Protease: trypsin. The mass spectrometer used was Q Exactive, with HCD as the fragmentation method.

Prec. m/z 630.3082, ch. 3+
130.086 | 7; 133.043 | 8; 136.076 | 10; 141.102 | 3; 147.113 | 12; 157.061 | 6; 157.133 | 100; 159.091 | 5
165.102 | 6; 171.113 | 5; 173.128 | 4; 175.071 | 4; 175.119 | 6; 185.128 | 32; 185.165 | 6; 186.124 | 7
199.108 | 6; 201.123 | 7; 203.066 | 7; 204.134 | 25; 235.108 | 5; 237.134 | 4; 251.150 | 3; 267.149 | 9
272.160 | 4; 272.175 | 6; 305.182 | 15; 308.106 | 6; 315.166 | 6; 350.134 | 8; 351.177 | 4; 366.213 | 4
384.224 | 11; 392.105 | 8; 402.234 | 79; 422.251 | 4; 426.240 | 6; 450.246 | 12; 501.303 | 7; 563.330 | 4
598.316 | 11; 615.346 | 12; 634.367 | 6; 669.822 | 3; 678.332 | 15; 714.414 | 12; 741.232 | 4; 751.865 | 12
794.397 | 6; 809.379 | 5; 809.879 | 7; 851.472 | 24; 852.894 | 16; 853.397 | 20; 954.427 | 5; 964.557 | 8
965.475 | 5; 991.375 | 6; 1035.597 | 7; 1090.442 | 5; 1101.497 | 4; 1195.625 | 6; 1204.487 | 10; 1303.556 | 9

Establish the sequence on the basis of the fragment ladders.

The precursor has m/z 630.3082 and charge 3+, which gives a neutral mass of 1887.903 Da.

y series | from C-terminus | start H2O + H+ (19.018):
y1 147.113: +128.095 = K
y2 204.134: +57.021 = G
y3 305.182: +101.048 = T
y4 402.234: +97.052 = P
y5 501.303: +99.069 = V
y6 615.346: +114.043 = N
y7 714.414: +99.068 = V
y8 851.472: +137.058 = H
y9 964.557: +113.085 = L/I
y10 1035.597: +71.040 = A
y11 1195.625: +160.028 = C(+57.02)
Last y ion to MH+: 693.29 = a gap, left open

b-ion ladder, read starting at the N-terminus, from a single proton (1.007):
b2 185.128: +184.121 = a gap that may be A + L/I (this step gives no order)
b3 272.160: +87.032 = S

Between the cleavages of b 272.160 and y 1195.625, by the precursor mass: 422.13 = a gap, left open

Result: [184.121]S[422.13]C[+57.0215]ALHVNVPTGK, incomplete where a mass is shown. Leu and Ile weigh the same, so both are written L.

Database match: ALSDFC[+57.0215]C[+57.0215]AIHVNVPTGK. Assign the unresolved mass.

The gap of 184.121 is AL, calculated 184.121.
The gap of 422.13 is DFC[+57.0215], calculated 422.126.
Its calculated mass is 1887.897 Da, and the precursor gives 1887.903.

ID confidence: 99%
Peak labels: y1+ (147.113), y2+ (204.134), y3+ (305.182), y4+ (402.234), y5+ (501.303), y6+ (615.346), y7+ (714.414), y8+ (851.472), y8++ (426.240), y9+ (964.557), y10+ (1035.597), y11+ (1195.625), y11++ (598.316), y12++ (678.332), y13++ (751.865), y14++ (809.379), y15++ (852.894), b2+ (185.128), b3+ (272.160), y1-NH3+ (130.086), y2-H2O+ (186.124), y4-H2O+ (384.224), y12-NH3++ (669.822), a2+ (157.133), int PT-CO (171.113), int LS-CO (173.128), int SD-CO (175.071), int PT (199.108), int LS (201.123), int SD (203.066), int HV (237.134), int IH (251.150), int FC[+57.0215] (308.106), int SDF (350.134), int HVN (351.177), int C[+57.0215]C[+57.0215]A (392.105), int HVNV (450.246), imm C(cam) (133.043), y14++ 13C (809.879), y15++ 13C (853.397)